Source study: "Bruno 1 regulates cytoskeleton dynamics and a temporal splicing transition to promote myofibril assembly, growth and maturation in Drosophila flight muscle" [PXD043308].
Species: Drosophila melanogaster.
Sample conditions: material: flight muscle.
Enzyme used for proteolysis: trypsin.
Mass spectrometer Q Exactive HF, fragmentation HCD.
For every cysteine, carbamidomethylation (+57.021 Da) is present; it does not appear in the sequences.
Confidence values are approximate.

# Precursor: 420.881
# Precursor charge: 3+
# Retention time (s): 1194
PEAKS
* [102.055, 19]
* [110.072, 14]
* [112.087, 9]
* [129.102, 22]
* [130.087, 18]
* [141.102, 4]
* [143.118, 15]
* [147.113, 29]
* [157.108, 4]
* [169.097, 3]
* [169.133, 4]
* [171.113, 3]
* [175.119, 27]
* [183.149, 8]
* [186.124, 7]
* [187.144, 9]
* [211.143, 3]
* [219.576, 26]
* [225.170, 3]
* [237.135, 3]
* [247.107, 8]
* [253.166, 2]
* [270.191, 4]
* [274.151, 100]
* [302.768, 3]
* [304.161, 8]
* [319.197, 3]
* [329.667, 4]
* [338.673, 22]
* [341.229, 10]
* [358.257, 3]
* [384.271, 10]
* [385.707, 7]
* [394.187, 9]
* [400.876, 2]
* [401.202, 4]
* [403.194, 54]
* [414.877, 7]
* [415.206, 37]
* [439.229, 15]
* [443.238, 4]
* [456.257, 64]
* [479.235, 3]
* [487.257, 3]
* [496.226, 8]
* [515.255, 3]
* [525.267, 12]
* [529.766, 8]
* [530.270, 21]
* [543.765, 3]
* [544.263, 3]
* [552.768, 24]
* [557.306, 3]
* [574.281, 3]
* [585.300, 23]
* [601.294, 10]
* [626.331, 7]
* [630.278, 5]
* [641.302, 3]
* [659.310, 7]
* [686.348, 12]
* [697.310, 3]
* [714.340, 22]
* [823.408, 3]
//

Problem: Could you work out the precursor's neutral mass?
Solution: Take the m/z, subtract 1.00728, multiply what remains by 3, and you get 1259.621 Da.

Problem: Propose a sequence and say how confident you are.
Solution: RLADEESRER
Confidence: 0.99

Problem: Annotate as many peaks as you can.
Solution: 274.15 [y4²⁺] | 456.26 [b4] | 403.19 [y6²⁺] | 415.21 [p-NH3³⁺] | 175.12 [y1] | 552.77 [y9²⁺] | 585.30 [b5] | 338.67 [y5²⁺] | 714.34 [b6] | 530.27 [y4-NH3] | 102.06 [Imm-E] | 439.23 [b4-NH3] | 686.35 [a6] | 341.23 [b3] | 394.19 [y6-H2O²⁺] | 112.09 [Imm-R-NH3] | 304.16 [y2] | 496.23 [y8²⁺] | 414.88 [p-H2O³⁺] | 659.31 [y5-NH3] | 157.11 [y1-H2O] | 329.67 [y5-H2O²⁺] | 443.24 [y3-NH3] | 270.19 [b2] | 557.31 [a5] | 479.24 [b8²⁺] | 544.26 [b9²⁺ 13C] | 697.31 [b6-NH3] | 543.77 [b9²⁺] | 253.17 [b2-NH3]